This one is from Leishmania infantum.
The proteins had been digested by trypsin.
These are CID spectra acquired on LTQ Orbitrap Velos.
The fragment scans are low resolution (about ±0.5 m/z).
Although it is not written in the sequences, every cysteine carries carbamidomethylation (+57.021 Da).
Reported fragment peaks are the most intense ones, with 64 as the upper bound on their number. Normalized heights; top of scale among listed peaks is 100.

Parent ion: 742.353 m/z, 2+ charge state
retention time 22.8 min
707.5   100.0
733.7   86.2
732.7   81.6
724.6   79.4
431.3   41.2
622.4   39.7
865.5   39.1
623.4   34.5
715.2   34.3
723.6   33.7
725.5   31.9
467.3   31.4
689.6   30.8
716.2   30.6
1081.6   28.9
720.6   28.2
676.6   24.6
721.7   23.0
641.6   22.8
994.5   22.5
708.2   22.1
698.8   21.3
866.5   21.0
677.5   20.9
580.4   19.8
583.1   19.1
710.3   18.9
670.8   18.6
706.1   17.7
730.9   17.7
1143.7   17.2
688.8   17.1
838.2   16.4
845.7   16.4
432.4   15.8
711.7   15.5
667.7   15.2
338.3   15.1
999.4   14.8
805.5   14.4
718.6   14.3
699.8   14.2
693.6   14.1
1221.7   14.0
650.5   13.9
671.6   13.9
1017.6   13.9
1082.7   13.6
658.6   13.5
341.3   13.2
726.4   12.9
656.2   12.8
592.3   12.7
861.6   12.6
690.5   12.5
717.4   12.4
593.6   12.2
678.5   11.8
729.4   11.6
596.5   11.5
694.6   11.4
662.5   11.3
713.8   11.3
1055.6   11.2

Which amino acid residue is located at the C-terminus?
R, that is, arginine.

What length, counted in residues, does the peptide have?
It has 13 residues.

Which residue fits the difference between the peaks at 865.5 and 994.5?
The spacing of 129.0 matches glutamate (E), whose residue mass is 129.0.

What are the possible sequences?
{"ETTASEGDLLEYR": 0.99}

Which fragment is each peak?
338.3 -> y2; 467.3 -> y3; 580.4 -> y4; 693.6 -> y5; 733.7 -> p-H2O²⁺; 865.5 -> y7; 866.5 -> y7 13C; 994.5 -> y8; 1017.6 -> b10; 1081.6 -> y9; 1082.7 -> y9 13C

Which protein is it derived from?
Autophagy-related_protein_24 (LINF_350029500, A0A6L0Y0W7), residues 93 to 105.

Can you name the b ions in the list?
b10.

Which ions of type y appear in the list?
y2, y3, y4, y5, y7, y8 and y9.

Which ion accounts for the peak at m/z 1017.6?
m/z 1017.6 is b10: the first 10 residues (ETTASEGDLL), charge 1+.